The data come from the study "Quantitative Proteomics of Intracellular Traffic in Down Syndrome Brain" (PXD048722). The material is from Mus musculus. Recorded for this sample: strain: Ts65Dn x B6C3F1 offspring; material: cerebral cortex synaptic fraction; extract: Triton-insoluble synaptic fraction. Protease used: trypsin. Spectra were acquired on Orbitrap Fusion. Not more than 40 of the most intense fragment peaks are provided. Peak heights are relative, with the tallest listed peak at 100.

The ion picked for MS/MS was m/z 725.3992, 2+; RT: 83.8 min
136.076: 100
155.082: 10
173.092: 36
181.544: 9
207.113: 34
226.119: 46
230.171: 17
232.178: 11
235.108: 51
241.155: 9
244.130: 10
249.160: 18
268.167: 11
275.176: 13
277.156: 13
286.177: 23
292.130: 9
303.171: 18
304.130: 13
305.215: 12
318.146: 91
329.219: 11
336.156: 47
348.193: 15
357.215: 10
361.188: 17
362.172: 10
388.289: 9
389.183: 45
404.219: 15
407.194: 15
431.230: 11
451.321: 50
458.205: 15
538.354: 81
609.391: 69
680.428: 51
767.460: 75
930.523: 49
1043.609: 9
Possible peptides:
1) YATALYSAASK[TMTpro] (0.99)
Modifications: a TMTpro tag on K11
Formula: C60[13C]7H105N13[15N]2O20
Matched intensity: 84%
Residues the ladder does not order: Y1-A2
Assignments:
136.076: 100 imm. Y
155.082: 10 int. AT-H2O
173.092: 36 int. AT
181.544: 9 unassigned
207.113: 34 a2
226.119: 46 int. ATA-H2O
230.171: 17 unassigned
232.178: 11 unassigned
235.108: 51 b2
241.155: 9 unassigned
244.130: 10 int. ATA
249.160: 18 int. LY-CO
268.167: 11 int. TAL-H2O
275.176: 13 unassigned
277.156: 13 int. LY
286.177: 23 int. TAL
292.130: 9 unassigned
303.171: 18 unassigned
304.130: 13 unassigned
305.215: 12 intact tag
318.146: 91 b3-H2O
329.219: 11 unassigned
336.156: 47 b3
348.193: 15 int. ALY
357.215: 10 int. ATAL
361.188: 17 unassigned
362.172: 10 unassigned
388.289: 9 unassigned
389.183: 45 b4-H2O
404.219: 15 unassigned
407.194: 15 b4
431.230: 11 unassigned
451.321: 50 y1
458.205: 15 unassigned
538.354: 81 y2
609.391: 69 y3
680.428: 51 y4
767.460: 75 y5
930.523: 49 y6
1043.609: 9 y7